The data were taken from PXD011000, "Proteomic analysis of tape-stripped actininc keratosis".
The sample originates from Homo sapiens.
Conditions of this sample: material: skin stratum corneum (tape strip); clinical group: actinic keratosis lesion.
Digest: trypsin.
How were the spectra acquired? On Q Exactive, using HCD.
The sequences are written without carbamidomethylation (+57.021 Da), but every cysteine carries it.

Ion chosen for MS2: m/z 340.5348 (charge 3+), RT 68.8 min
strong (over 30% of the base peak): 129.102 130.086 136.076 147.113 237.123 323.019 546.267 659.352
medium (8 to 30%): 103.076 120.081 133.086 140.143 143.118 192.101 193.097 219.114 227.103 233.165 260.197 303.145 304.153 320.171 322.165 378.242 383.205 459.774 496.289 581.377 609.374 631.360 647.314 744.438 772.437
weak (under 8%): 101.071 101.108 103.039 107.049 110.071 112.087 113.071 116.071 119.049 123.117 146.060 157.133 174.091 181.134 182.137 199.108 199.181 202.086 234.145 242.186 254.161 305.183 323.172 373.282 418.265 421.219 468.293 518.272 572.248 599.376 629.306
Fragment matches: 101.108 is immonium K, 112.087 is immonium R-NH3, 129.102 is y1-H2O, 130.086 is y1-NH3, 136.076 is immonium Y, 147.113 is y1, 237.123 is a2, 242.186 is y2-H2O, 260.197 is y2, 373.282 is y3, 378.242 is y6 2+, 383.205 is internal RPE, 421.219 is b3, 459.774 is y7 2+, 496.289 is internal RPEL, 518.272 is b4, 546.267 is internal YRPE, 599.376 is y5, 629.306 is b5-H2O, 647.314 is b5
Assignment: TYRPELIK (99%)
Chemical formula: C47H78N12O13
Calculated mass: 1018.5811 Da
Mass error: +1.4 ppm
Explained intensity: 51%
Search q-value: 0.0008
Protein match: D-aminoacyl-tRNA deacylase 1 (DTD1, Q8TEA8)
Organism: Homo sapiens
Residues the ladder does not order: none